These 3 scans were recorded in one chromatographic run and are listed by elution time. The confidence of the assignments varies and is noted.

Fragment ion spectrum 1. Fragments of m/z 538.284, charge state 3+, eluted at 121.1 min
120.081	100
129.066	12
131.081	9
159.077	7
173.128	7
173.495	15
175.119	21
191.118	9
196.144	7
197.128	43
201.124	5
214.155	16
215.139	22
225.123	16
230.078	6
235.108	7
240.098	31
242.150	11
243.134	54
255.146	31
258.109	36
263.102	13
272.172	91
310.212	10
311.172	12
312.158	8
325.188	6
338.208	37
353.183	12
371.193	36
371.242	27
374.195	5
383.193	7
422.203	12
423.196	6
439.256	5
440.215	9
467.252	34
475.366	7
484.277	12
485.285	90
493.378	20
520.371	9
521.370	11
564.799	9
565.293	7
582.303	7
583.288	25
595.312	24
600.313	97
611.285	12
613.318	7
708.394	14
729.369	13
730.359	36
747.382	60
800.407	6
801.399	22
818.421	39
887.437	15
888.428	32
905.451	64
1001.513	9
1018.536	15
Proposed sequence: ELLE[Dehydrated]QISAFDNVPR (60%); alternatively ELLEQIS[Dehydrated]AFDNVPR (15%); alternatively anything else (25%)
The peaks do not settle the modification site.
Fragment annotation (top candidate): 175.119 [y1+] | 272.172 [y2+] | 371.242 [y3+] | 485.285 [y4+] | 600.313 [y5+] | 747.382 [y6+] | 374.195 [y6++] | 818.421 [y7+] | 905.451 [y8+] | 1018.536 [y9+] | 243.134 [b2+] | 467.252 [b4+] | 595.312 [b5+] | 708.394 [b6+] | 255.146 [y2-NH3+] | 582.303 [y5-H2O+] | 583.288 [y5-NH3+] | 729.369 [y6-H2O+] | 730.359 [y6-NH3+] | 800.407 [y7-H2O+] | 801.399 [y7-NH3+] | 887.437 [y8-H2O+] | 888.428 [y8-NH3+] | 1001.513 [y9-NH3+] | 564.799 [y10-H2O++] | 565.293 [y10-NH3++] | 225.123 [b2-H2O+] | 338.208 [b3-H2O+] | 215.139 [a2+] | 439.256 [a4+] | 131.081 [internal SA-CO] | 159.077 [internal SA] | 173.128 [internal IS-CO] | 197.128 [internal VP] | 201.124 [internal IS] | 214.155 [internal QI-CO] | 230.078 [internal DN] | 235.108 [internal FD-CO] | 240.098 [internal E[Dehydrated]Q] | 242.150 [internal QI] | 263.102 [internal FD] | 311.172 [internal NVP] | 353.183 [internal LE[Dehydrated]Q] | 440.215 [internal E[Dehydrated]QIS] | 120.081 [Imm-F]

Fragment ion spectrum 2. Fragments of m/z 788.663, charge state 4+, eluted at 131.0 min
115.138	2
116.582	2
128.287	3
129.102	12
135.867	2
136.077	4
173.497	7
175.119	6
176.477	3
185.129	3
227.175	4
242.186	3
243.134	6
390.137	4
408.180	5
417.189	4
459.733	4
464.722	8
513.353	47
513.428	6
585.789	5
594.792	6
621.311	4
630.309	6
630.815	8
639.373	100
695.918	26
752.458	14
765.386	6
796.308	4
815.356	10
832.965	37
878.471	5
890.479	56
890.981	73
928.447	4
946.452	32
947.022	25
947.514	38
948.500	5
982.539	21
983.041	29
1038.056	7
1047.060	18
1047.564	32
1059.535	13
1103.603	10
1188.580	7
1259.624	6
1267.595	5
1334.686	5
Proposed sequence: KDGN[Deamidated]ASGTTLLEALDC[Carboxymethyl]ILPPTRPTDKPLR (80%); alternatively anything else (20%)
Fragment annotation: 175.119 [y1+] | 513.353 [y4+] | 639.373 [y11++] | 695.918 [y12++] | 752.458 [y13++] | 832.965 [y14++] | 890.479 [y15++] | 947.022 [y16++] | 982.539 [y17++] | 1047.060 [y18++] | 1103.603 [y19++] | 417.189 [b9++] | 946.452 [b10+] | 1059.535 [b11+] | 1188.580 [b12+] | 594.792 [b12++] | 1259.624 [b13+] | 630.309 [b13++] | 1038.056 [y18-H2O++] | 815.356 [b9-H2O+] | 408.180 [b9-H2O++] | 928.447 [b10-H2O+] | 464.722 [b10-H2O++] | 585.789 [b12-H2O++] | 621.311 [b13-H2O++] | 185.129 [internal AL] | 227.175 [internal LL] | 243.134 [internal LE] | 390.137 [internal LDC[Carboxymethyl]] | 630.815 [b13++ 13C] | 890.981 [y15++ 13C] | 983.041 [y17++ 13C] | 1047.564 [y18++ 13C]

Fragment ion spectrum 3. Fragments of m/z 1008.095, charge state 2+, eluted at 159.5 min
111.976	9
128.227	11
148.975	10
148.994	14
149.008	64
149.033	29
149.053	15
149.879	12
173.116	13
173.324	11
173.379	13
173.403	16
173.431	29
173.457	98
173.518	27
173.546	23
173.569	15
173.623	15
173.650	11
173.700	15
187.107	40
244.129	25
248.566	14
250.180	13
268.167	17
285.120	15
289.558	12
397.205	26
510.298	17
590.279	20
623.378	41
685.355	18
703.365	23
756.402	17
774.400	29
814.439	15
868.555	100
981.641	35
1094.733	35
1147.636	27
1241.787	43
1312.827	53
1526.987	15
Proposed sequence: TGSGK[Carboxymethyl]TLAFLIPAVELIVK (40%); alternatively anything else (60%)
Fragment annotation: 868.555 [y8+] | 981.641 [y9+] | 1094.733 [y10+] | 1241.787 [y11+] | 1312.827 [y12+] | 590.279 [b6+] | 703.365 [b7+] | 774.400 [b8+] | 1147.636 [b11+] | 285.120 [b4-H2O+] | 685.355 [b7-H2O+] | 268.167 [internal PAV] | 623.378 [internal PAVELI]

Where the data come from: The sample was sourced from Homo sapiens. Doxycycline-induced BirA-Rho GTPase, 50 uM biotin 16 h, RIPA lysis, streptavidin pulldown, gel stacking band, trypsin digestion, nanoLC 3 h gradient, Orbitrap Fusion HCD, Mascot search. Protease: trypsin. For these measurements the instrument was Orbitrap Fusion.